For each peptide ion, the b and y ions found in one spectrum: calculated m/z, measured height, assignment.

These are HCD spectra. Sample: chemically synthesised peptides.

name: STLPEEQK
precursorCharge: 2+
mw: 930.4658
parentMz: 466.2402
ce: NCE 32
peakList:
  630.309: 100  # y5
  315.658: 25  # y5 2+
  743.393: 22  # y6
  189.087: 21  # b2
  275.171: 9  # y2
  533.257: 9  # y4
  404.214: 8  # y3
  372.200: 5  # y6 2+
  147.113: 4  # y1
  844.441: 1  # y7

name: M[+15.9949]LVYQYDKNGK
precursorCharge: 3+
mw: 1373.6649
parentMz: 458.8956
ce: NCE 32
peakList:
  724.362: 100  # y6
  508.246: 74  # y8 2+
  561.299: 64  # y5
  318.177: 47  # y3
  446.272: 43  # y4
  360.195: 30  # b3
  557.780: 28  # y9 2+
  852.421: 26  # y7
  261.127: 25  # b2
  1015.484: 20  # y8
  204.134: 18  # y2
  426.714: 17  # y7 2+
  147.113: 13  # y1
  362.685: 13  # y6 2+
  523.258: 8  # b4
  281.153: 6  # y5 2+
  223.640: 6  # y4 2+

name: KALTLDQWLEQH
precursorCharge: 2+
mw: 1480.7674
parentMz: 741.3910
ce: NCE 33
peakList:
  156.077: 100  # y1
  413.178: 19  # y3
  313.223: 16  # b3
  526.262: 15  # y4
  284.135: 15  # y2
  200.139: 11  # b2
  712.341: 9  # y5
  642.382: 8  # b6
  955.427: 7  # y7
  414.271: 7  # b4
  956.520: 6  # b8
  527.355: 6  # b5
  1169.559: 6  # y9
  770.441: 5  # b7
  1068.511: 5  # y8
  1198.647: 4  # b10
  1069.604: 4  # b9
  840.400: 3  # y6
  1282.643: 3  # y10
  478.764: 1  # b8 2+
  1326.705: 1  # b11
  1353.680: 1  # y11
  535.306: 1  # b9 2+
  641.825: 1  # y10 2+
  599.827: 1  # b10 2+

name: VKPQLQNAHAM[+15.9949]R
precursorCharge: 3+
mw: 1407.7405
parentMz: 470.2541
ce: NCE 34
peakList:
  591.296: 100  # y10 2+
  956.473: 52  # y8
  175.119: 46  # y1
  843.389: 42  # y7
  530.250: 35  # y4
  715.330: 35  # y6
  393.191: 35  # y3
  478.740: 27  # y8 2+
  228.171: 27  # b2
  601.287: 26  # y5
  542.769: 18  # y9 2+
  265.629: 9  # y4 2+
  322.154: 7  # y2

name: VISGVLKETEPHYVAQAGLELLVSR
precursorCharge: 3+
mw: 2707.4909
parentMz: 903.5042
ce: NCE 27
peakList:
  1156.668: 100  # y11
  886.536: 86  # y8
  645.856: 77  # b12 2+
  727.388: 71  # b13 2+
  826.960: 71  # y15 2+
  776.922: 54  # b14 2+
  1248.677: 49  # y23 2+
  1056.594: 45  # b10
  1085.631: 41  # y10
  1255.737: 40  # y12
  812.441: 40  # b15 2+
  876.470: 38  # b16 2+
  911.989: 38  # b17 2+
  1070.573: 37  # y19 2+
  957.573: 35  # y9
  456.282: 27  # b5
  1205.160: 25  # y22 2+
  213.160: 24  # b2
  1418.800: 23  # y13
  1127.115: 22  # y20 2+
  175.119: 22  # y1
  569.366: 19  # b6
  1006.526: 18  # y18 2+
  942.005: 17  # y17 2+
  357.213: 16  # b4
  587.388: 15  # y5
  1290.705: 14  # b12
  778.433: 14  # y14 2+
  1061.563: 13  # b20 2+
  716.430: 13  # y6
  826.503: 13  # b8
  361.219: 12  # y3
  940.499: 11  # b18 2+
  1174.647: 10  # b22 2+

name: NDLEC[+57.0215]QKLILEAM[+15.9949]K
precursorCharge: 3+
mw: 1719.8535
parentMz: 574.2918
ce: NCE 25
peakList:
  746.399: 100  # y12 2+
  689.857: 81  # y11 2+
  607.312: 63  # y5
  230.077: 43  # b2
  803.913: 32  # y13 2+
  625.336: 25  # y10 2+
  720.396: 23  # y6
  494.228: 20  # y4
  343.161: 17  # b3
  147.113: 13  # y1
  1001.472: 12  # b8
  365.185: 11  # y3
  833.480: 9  # y7
  304.160: 9  # y5 2+
  501.240: 7  # b8 2+
  481.291: 6  # y8 2+
  444.698: 6  # b7 2+
  472.204: 5  # b4
  360.702: 5  # y6 2+
  888.388: 5  # b7
  760.293: 4  # b6
  294.148: 3  # y2
  557.782: 2  # b9 2+
  1114.556: 2  # b9
  678.845: 2  # b11 2+

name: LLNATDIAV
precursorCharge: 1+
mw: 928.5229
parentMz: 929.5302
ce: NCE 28
peakList:
  628.330: 100  # b6
  741.414: 38  # b7
  341.218: 36  # b3
  412.255: 32  # b4
  812.451: 19  # b8
  513.303: 15  # b5
  227.175: 13  # b2
  518.282: 3  # y5
  189.123: 2  # y2
  302.207: 2  # y3
  703.362: 2  # y7
  589.319: 1  # y6
  417.234: 1  # y4

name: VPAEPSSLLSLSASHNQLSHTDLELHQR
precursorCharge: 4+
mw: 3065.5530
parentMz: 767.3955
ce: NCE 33
peakList:
  890.791: 100  # y24 3+
  1087.041: 78  # y19 2+
  986.983: 73  # y17 2+
  397.208: 64  # b4
  197.128: 47  # b2
  1143.583: 43  # y20 2+
  1011.522: 42  # y8
  795.447: 38  # y6
  1043.525: 36  # y18 2+
  907.948: 35  # y15 2+
  864.432: 35  # y14 2+
  943.467: 34  # y16 2+
  682.363: 33  # y5
  910.474: 32  # y7
  553.320: 29  # y4
  268.166: 28  # b3
  440.236: 25  # y3
  795.903: 25  # y13 2+
  795.910: 25  # b16 2+
  738.881: 22  # y12 2+
  738.888: 22  # b15 2+
  175.119: 21  # y1
  668.325: 19  # b7
  781.409: 19  # b8
  1235.613: 18  # y10
  725.030: 17  # y19 3+
  574.794: 15  # y9 2+
  303.178: 15  # y2
  762.724: 15  # y20 3+
  858.440: 14  # y23 3+
  1148.581: 14  # y9
  1335.683: 13  # y24 2+
  1243.641: 12  # y22 2+
  618.310: 11  # y10 2+
  658.324: 11  # y17 3+
  829.430: 10  # y22 3+
  922.135: 10  # b26 3+
  894.493: 9  # b9
  696.019: 9  # y18 3+
  719.703: 9  # b21 3+
  506.265: 8  # y8 2+
  800.419: 8  # y21 3+
  1287.157: 7  # y23 2+
  1348.697: 7  # y11
  1136.564: 7  # b22 2+
  629.314: 7  # y16 3+
  933.806: 7  # y25 3+
  957.485: 7  # y26 3+
  605.635: 6  # y15 3+
  674.852: 6  # y11 2+
  576.624: 4  # y14 3+

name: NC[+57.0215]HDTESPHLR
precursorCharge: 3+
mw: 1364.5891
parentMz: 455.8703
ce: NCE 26
peakList:
  546.265: 100  # y9 2+
  522.315: 68  # y4
  261.661: 56  # y4 2+
  609.347: 32  # y5
  305.177: 31  # y5 2+
  425.262: 28  # y3
  477.736: 18  # y8 2+
  275.081: 18  # b2
  757.257: 17  # b6
  288.203: 16  # y2
  213.135: 14  # y3 2+
  420.222: 11  # y7 2+
  626.280: 11  # y10 2+
  839.437: 11  # y7
  844.289: 10  # b7
  527.167: 10  # b4
  175.119: 9  # y1
  954.464: 8  # y8
  379.132: 8  # b6 2+
  738.389: 8  # y6
  628.214: 8  # b5
  422.648: 8  # b7 2+
  412.140: 5  # b3
  539.704: 4  # b9 2+
  314.611: 1  # b5 2+
  369.698: 1  # y6 2+

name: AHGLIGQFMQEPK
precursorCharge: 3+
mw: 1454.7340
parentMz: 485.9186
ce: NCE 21
peakList:
  779.376: 100  # y6
  632.307: 85  # y5
  677.373: 76  # b7
  501.267: 55  # y4
  492.293: 50  # b5
  390.191: 40  # y6 2+
  549.314: 33  # b6
  824.441: 30  # b8
  244.166: 26  # y2
  339.190: 26  # b7 2+
  379.209: 21  # b4
  412.724: 15  # b8 2+
  316.657: 13  # y5 2+
  373.208: 9  # y3
  454.221: 5  # y7 2+
  478.245: 4  # b9 2+
  275.161: 4  # b6 2+
  209.103: 4  # b2
  955.482: 3  # b9
  482.731: 3  # y8 2+
  964.456: 3  # y8
  542.274: 3  # b10 2+
  147.113: 3  # y1
  606.795: 2  # b11 2+
  266.125: 2  # b3
  907.434: 1  # y7

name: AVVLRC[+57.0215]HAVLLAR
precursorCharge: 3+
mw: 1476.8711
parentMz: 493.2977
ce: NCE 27
peakList:
  654.390: 100  # y11 2+
  454.250: 30  # b8 2+
  571.393: 25  # y5
  472.324: 25  # y4
  418.732: 22  # b7 2+
  604.856: 22  # y10 2+
  171.113: 20  # b2
  175.119: 16  # y1
  642.430: 15  # y6
  548.314: 11  # y9 2+
  503.784: 11  # b9 2+
  359.240: 8  # y3
  836.456: 5  # b7
  703.924: 5  # y12 2+
  270.181: 3  # b3
  699.397: 3  # b6
  616.868: 2  # b11 2+
  350.202: 2  # b6 2+
  470.263: 2  # y8 2+